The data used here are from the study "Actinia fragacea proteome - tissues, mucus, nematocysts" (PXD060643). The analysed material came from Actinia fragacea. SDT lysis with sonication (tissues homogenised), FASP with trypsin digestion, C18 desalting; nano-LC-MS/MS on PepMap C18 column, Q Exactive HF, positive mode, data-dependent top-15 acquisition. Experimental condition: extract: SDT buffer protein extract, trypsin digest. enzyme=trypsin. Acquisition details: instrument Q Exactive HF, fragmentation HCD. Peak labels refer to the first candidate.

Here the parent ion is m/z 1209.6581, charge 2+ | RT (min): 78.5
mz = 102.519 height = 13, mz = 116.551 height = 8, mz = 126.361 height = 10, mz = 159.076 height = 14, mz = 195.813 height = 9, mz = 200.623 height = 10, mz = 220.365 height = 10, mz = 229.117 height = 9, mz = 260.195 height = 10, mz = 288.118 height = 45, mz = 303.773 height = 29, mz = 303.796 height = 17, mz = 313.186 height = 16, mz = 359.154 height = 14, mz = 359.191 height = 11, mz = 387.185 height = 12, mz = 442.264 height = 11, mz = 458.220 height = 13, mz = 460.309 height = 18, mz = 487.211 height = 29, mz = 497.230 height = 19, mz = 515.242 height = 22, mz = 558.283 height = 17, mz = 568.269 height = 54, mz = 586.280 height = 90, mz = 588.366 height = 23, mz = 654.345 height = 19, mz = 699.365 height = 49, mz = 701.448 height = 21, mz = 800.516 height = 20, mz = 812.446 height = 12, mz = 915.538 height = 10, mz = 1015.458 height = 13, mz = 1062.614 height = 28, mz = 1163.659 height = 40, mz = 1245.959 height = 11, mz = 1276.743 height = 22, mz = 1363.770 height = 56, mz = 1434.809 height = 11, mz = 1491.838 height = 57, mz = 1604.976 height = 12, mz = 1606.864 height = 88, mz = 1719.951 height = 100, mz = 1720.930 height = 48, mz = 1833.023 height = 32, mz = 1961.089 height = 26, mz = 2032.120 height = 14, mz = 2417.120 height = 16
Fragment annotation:
mz,ion
260.20,y2
460.31,y4
588.37,y5
701.45,y6
800.52,y7
915.54,y8
1062.61,y9
1163.66,y10
1276.74,y11
1363.77,y12
1434.81,y13
1491.84,y14
1606.86,y15
1719.95,y16
1833.02,y17
1961.09,y19
2032.12,y20
159.08,b2
288.12,b3
387.19,b4
458.22,b5
515.24,b6
586.28,b7
699.37,b8
812.45,b9
497.23,b6-18
568.27,b7-18
359.19,a4
558.28,a7
229.12,int. EV
313.19,int. AGAI
442.26,int. VLQT
Suggested sequence: SAEVAGAIIDGASLTFDVLQTVLK (almost certain)
Mods: none | Chemical formula: C108H180N26O36 | Calculated mass: 2417.3054 Da | Precursor mass error: -1.5 ppm | Share of listed intensity explained: 78% | Cleavages seen: 20 of 23 | Neutral mass: 2417.302 Da | Order taken from the database: S1-A2, T21-V22, L23-K24